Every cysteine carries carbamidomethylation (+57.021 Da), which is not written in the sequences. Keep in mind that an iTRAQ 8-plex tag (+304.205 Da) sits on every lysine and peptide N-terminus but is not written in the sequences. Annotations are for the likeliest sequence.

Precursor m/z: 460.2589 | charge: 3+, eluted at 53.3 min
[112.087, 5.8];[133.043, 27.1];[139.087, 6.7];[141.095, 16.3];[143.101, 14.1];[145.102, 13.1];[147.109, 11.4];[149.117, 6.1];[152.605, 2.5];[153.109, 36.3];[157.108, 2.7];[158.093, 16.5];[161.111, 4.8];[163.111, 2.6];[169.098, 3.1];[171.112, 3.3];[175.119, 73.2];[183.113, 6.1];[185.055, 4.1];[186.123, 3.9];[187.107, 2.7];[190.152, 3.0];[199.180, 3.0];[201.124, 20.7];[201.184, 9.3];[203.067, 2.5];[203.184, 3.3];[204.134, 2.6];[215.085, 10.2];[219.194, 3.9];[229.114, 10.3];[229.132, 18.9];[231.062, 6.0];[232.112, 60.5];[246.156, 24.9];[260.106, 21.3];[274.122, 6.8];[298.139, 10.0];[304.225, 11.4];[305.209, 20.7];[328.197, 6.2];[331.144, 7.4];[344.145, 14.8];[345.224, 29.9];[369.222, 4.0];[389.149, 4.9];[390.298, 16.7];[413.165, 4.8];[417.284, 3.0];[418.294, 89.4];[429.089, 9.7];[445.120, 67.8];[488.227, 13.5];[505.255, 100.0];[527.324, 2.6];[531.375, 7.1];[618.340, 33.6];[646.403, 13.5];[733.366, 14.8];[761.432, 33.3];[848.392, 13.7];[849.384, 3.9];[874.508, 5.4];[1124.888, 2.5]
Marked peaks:
y(4) 505.255
b(1) 418.294
y(1) 175.119
internal-CV-CO 232.112
y(5) 618.340
b(4) 761.432
y(3) 345.224
Imm-C(cam) 133.043
y(2) 246.156
internal-CV 260.106
internal-LD-CO 201.124
intact tag 305.209
y(2)-NH3 229.132
a(1) 390.298
y(1)-NH3 158.093
internal-LDD 344.145
y(6) 733.366
y(7) 848.392
b(3) 646.403
y(4)-NH3 488.227
internal-LD 229.114
internal-CVA 331.144
b(2) 531.375
internal-IC 274.122
y(3)-NH3 328.197
internal-DD 231.062
Imm-R-NH3 112.087
b(5) 874.508
internal-DIC 389.149
y(7) 13C 849.384
internal-VA 171.112
y(1)-H2O 157.108
internal-DD-CO 203.067
Sequences that fit: {"ILDDICVAR": "99%"}
Formula: C52[13C]7H103N16[15N]O18S; Error: -3.2 ppm; Share of listed intensity explained: 72%; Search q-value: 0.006; Neutral mass: 1377.755 Da; Order taken from the database: none

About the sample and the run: Taxon: Rattus rattus. Recorded for this sample: material: INS-1E insulinoma cells; strain: INS-1E. Digestion protease: trypsin. Recorded with HCD fragmentation (instrument: LTQ Orbitrap Velos).